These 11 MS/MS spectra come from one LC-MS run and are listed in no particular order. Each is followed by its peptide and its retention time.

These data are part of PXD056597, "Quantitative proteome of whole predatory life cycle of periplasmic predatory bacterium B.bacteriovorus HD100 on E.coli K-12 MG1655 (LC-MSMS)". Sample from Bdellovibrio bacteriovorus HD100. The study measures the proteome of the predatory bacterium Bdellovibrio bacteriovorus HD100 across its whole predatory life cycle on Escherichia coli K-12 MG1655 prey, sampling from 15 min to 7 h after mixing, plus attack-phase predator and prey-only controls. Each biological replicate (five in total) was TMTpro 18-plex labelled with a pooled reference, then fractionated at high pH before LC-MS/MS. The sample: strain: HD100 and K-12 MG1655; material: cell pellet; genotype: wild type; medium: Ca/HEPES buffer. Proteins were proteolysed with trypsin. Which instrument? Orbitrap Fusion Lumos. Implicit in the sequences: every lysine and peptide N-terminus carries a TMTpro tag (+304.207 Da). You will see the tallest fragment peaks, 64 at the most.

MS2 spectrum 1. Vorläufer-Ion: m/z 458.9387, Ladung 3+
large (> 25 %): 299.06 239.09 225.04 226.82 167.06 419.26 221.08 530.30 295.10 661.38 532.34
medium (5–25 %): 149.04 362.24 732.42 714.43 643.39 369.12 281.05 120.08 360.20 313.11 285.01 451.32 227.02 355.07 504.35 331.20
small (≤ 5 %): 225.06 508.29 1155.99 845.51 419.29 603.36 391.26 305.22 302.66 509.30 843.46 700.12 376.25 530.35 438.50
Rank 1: NIEALAVQGR (confidence 99%)
Peak identities: 360.20 y(3) +QGR, 530.30 y(5) +AV, 643.39 y(6) +L, 714.43 y(7) +A, 843.46 y(8) +E, 419.26 b(1) +N, 532.34 b(2) +I, 661.38 b(3) +E, 732.42 b(4) +A, 845.51 b(5) +L, 391.26 a(1), 504.35 a(2), 305.22 intact tag
Elution time: 58.5 minutes

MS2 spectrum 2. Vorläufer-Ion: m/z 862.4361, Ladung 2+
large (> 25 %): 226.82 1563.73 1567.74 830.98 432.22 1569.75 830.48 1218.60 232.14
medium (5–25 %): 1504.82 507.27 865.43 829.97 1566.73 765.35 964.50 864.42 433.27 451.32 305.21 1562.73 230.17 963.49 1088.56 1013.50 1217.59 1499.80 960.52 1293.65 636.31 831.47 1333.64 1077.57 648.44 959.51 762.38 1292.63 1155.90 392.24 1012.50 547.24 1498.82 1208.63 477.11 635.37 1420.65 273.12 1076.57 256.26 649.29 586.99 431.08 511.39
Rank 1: SDEEVVLTDAEGR (confidence 99%)
Peak identities: 232.14 y(2) +GR, 432.22 y(4) +AE, 547.24 y(5) +D, 959.51 y(9), 1088.56 y(10) +E, 1217.59 y(11) +E, 392.24 b(1) +S, 507.27 b(2) +D, 636.31 b(3) +E, 765.35 b(4) +E, 864.42 b(5) +V, 963.49 b(6) +V, 1076.57 b(7) +L, 305.21 intact tag, 865.43 b(5) isotope
Elution time: 54.3 minutes

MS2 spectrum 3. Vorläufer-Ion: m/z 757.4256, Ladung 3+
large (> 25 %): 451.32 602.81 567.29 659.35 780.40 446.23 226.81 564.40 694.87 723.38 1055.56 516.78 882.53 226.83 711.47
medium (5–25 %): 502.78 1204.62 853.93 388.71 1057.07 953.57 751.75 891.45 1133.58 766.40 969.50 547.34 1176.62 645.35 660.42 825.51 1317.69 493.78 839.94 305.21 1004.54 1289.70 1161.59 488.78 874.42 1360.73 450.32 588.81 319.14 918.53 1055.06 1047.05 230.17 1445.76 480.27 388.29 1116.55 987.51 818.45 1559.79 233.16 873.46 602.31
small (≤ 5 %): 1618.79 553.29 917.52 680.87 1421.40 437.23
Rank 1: ERADDIEALAGNFIK (confidence 99%)
Peak identities: 451.32 y(1) +K, 564.40 y(2) +I, 711.47 y(3) +F, 825.51 y(4) +N, 882.53 y(5) +G, 953.57 y(6) +A, 388.71 b(4)²⁺, 891.45 b(5) +D, 446.23 b(5)²⁺, 1004.54 b(6) +I, 1133.58 b(7) +E, 567.29 b(7)²⁺, 1204.62 b(8) +A, 602.81 b(8)²⁺, 1317.69 b(9) +L, 659.35 b(9)²⁺, 694.87 b(10)²⁺ +A, 1445.76 b(11) +G, 723.38 b(11)²⁺, 1559.79 b(12) +N, 780.40 b(12)²⁺, 853.93 b(13)²⁺ +F, 874.42 b(5)-NH3, 987.51 b(6)-NH3, 1116.55 b(7)-NH3, 1176.62 a(8), 1289.70 a(9), 751.75 p-NH3³⁺, 319.14 int(GNF), 305.21 intact tag
Elution time: 81.5 minutes

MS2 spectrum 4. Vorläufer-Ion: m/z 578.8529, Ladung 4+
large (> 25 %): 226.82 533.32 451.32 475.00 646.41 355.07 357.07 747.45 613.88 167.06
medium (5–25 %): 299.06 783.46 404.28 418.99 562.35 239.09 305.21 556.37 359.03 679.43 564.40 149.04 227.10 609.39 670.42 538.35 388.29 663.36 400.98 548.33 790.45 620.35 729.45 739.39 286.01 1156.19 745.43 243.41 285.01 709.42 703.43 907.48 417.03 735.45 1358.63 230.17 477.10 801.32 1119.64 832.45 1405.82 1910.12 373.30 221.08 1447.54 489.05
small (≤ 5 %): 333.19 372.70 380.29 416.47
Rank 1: VEITPEIDKDIK (confidence 99%)
Peak identities: 451.32 y(1) +K, 564.40 y(2) +I, 679.43 y(3) +D, 556.37 y(4)²⁺ +K, 613.88 y(5)²⁺ +D, 670.42 y(6)²⁺ +I, 783.46 y(8)²⁺ +PE, 404.28 b(1) +V, 533.32 b(2) +E, 646.41 b(3) +I, 747.45 b(4) +T, 729.45 b(4)-H2O, 663.36 int(DKD), 305.21 intact tag
Elution time: 70.7 minutes

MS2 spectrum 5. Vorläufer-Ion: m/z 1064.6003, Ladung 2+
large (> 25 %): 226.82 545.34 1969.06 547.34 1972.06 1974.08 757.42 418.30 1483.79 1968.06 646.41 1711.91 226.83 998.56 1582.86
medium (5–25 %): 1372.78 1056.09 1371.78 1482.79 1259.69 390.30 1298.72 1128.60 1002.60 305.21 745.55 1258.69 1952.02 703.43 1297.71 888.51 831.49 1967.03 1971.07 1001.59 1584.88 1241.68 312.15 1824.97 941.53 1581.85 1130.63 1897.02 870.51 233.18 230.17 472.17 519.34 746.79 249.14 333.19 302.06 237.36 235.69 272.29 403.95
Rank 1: IEVGQGLEGAIPDVIASR (confidence 99%)
Peak identities: 333.19 y(3) +ASR, 545.34 y(5) +VI, 757.42 y(7) +PD, 870.51 y(8) +I, 941.53 y(9) +A, 998.56 y(10) +G, 1297.71 y(13) +GLE, 1482.79 y(15) +GQ, 1581.85 y(16) +V, 418.30 b(1) +I, 547.34 b(2) +E, 646.41 b(3) +V, 703.43 b(4) +G, 831.49 b(5) +Q, 888.51 b(6) +G, 1001.59 b(7) +L, 1130.63 b(8) +E, 1258.69 b(10) +GA, 1371.78 b(11) +I, 1241.68 b(10)-NH3, 390.30 a(1), 519.34 a(2), 1056.09 p-NH3²⁺, 312.15 int(PDV), 305.21 intact tag, 1259.69 b(10) isotope, 1298.72 y(13) isotope, 1372.78 b(11) isotope
Elution time: 84.1 minutes

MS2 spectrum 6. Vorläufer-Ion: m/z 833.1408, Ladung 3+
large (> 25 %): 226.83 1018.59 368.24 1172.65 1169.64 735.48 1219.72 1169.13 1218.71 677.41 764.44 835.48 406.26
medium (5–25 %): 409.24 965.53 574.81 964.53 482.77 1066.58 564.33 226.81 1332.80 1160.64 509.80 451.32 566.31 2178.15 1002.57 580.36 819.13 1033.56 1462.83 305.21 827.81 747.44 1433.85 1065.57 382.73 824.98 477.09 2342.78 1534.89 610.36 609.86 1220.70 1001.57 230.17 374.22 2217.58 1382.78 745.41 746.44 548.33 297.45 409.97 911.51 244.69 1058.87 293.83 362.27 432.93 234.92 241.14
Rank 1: TTGLSAETTITVPADQRK (confidence 99%)
Peak identities: 451.32 y(1) +K, 735.48 y(3) +QR, 368.24 y(3)²⁺, 1018.59 y(6) +PAD, 509.80 y(6)²⁺, 1218.71 y(8) +TV, 609.86 y(8)²⁺, 406.26 b(1) +T, 564.33 b(3) +TG, 677.41 b(4) +L, 764.44 b(5) +S, 835.48 b(6) +A, 964.53 b(7) +E, 1065.57 b(8) +T, 1001.57 y(6)-NH3, 746.44 b(5)-H2O, 305.21 intact tag, 610.36 y(8)²⁺ isotope, 965.53 b(7) isotope, 1219.72 y(8) isotope
Elution time: 57.9 minutes

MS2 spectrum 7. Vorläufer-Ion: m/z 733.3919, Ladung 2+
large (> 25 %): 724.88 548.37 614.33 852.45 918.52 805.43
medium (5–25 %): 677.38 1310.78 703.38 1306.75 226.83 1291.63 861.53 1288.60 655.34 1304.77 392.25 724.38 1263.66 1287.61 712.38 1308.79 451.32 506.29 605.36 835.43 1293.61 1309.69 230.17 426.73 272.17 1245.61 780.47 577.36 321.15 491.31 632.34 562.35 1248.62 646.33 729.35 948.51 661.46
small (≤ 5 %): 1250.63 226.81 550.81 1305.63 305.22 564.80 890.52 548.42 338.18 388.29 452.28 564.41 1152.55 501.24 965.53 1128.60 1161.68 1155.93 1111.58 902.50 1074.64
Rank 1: FREDLYYR (confidence 99%)
Peak identities: 338.18 y(2) +YR, 501.24 y(3) +Y, 614.33 y(4) +L, 729.35 y(5) +D, 452.28 b(1) +F, 852.45 b(4) +RED, 426.73 b(4)²⁺, 965.53 b(5) +L, 1128.60 b(6) +Y, 564.80 b(6)²⁺, 646.33 b(7)²⁺ +Y, 321.15 y(2)-NH3, 835.43 b(4)-NH3, 948.51 b(5)-NH3, 1111.58 b(6)-NH3, 724.38 p-H2O²⁺, 724.88 p-NH3²⁺, 305.22 intact tag
Apparently also in the isolation window: SVADQLPK, charge 2, m/z 733.45; its peaks: 451.32 y(1), 491.31 b(2), 548.37 y(2), 562.35 b(3), 661.46 y(3), 677.38 b(4), 805.43 b(5), 918.52 b(6), 1074.64 y(7)
Elution time: 54.5 minutes

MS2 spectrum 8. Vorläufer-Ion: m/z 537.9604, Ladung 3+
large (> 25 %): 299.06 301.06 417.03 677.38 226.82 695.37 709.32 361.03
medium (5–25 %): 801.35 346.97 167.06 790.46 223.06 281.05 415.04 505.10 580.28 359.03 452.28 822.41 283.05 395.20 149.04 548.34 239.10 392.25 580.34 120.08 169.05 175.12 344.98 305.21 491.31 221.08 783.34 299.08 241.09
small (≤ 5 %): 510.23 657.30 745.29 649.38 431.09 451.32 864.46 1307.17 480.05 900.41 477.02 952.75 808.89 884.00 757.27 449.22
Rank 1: SVGELLENQYR (confidence 99%)
Peak identities: 175.12 y(1) +R, 580.28 y(4) +NQY, 709.32 y(5) +E, 822.41 y(6) +L, 392.25 b(1) +S, 491.31 b(2) +V, 548.34 b(3) +G, 677.38 b(4) +E, 790.46 b(5) +L, 649.38 a(4), 305.21 intact tag
Elution time: 66.4 minutes

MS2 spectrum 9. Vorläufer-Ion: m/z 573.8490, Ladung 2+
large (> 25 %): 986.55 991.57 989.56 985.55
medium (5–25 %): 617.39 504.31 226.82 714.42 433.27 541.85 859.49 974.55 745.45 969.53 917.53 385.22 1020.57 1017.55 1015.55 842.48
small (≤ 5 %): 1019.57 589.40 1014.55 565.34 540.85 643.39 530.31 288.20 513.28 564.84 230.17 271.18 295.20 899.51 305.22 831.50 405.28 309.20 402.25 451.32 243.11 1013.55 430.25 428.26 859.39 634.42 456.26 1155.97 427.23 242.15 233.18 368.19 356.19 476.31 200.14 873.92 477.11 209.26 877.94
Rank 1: QAIQNLR (confidence 99%)
Peak identities: 288.20 y(2) +LR, 402.25 y(3) +N, 530.31 y(4) +Q, 643.39 y(5) +I, 714.42 y(6) +A, 433.27 b(1) +Q, 504.31 b(2) +A, 617.39 b(3) +I, 745.45 b(4) +Q, 859.49 b(5) +N, 271.18 y(2)-NH3, 385.22 y(3)-NH3, 513.28 y(4)-NH3, 405.28 a(1), 476.31 a(2), 589.40 a(3), 831.50 a(5), 564.84 p-H2O²⁺, 565.34 p-NH3²⁺, 356.19 int(IQN), 427.23 int(AIQN), 305.22 intact tag
Elution time: 42.9 minutes

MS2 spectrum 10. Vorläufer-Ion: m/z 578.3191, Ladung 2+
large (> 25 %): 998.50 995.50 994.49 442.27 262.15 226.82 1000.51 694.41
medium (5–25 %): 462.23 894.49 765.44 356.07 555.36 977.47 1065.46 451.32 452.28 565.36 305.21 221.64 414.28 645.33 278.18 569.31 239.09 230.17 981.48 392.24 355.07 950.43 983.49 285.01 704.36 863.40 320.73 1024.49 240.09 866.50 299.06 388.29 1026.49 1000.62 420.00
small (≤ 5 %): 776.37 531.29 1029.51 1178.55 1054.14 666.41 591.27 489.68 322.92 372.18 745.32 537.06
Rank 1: FLEAESR (confidence 98%)
Peak identities: 262.15 y(2) +SR, 462.23 y(4) +AE, 591.27 y(5) +E, 704.36 y(6) +L, 452.28 b(1) +F, 565.36 b(2) +L, 694.41 b(3) +E, 765.44 b(4) +A, 894.49 b(5) +E, 666.41 a(3), 866.50 a(5), 569.31 p-H2O²⁺, 305.21 intact tag
Elution time: 55.3 minutes

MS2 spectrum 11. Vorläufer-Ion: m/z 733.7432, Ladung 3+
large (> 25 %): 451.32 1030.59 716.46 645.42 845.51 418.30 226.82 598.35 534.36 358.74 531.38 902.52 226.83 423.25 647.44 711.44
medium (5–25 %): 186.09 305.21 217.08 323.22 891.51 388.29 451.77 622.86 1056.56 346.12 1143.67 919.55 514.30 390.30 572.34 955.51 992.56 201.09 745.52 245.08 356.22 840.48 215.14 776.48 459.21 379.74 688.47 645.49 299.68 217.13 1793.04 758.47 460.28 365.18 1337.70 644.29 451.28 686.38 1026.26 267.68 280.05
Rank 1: IINAEGQLTDELM(ox)K (confidence 99%)
Peak identities: 451.32 y(1) +K, 598.35 y(2) +M(ox), 299.68 y(2)²⁺, 711.44 y(3) +L, 356.22 y(3)²⁺, 840.48 y(4) +E, 955.51 y(5) +D, 1056.56 y(6) +T, 418.30 b(1) +I, 531.38 b(2) +I, 645.42 b(3) +N, 716.46 b(4) +A, 845.51 b(5) +E, 902.52 b(6) +G, 1030.59 b(7) +Q, 1143.67 b(8) +L, 534.36 y(2)-CH4SO, 267.68 y(2)-CH4SO²⁺, 647.44 y(3)-CH4SO, 776.48 y(4)-CH4SO, 891.51 y(5)-CH4SO, 992.56 y(6)-CH4SO, 1337.70 y(9)-NH3, 390.30 a(1), 688.47 a(4), 186.09 int(NA), 201.09 int(AE), 215.14 int(LT), 217.08 int(TD), 245.08 int(DE), 346.12 int(TDE), 459.21 int(LTDE), 305.21 intact tag
Elution time: 77.1 minutes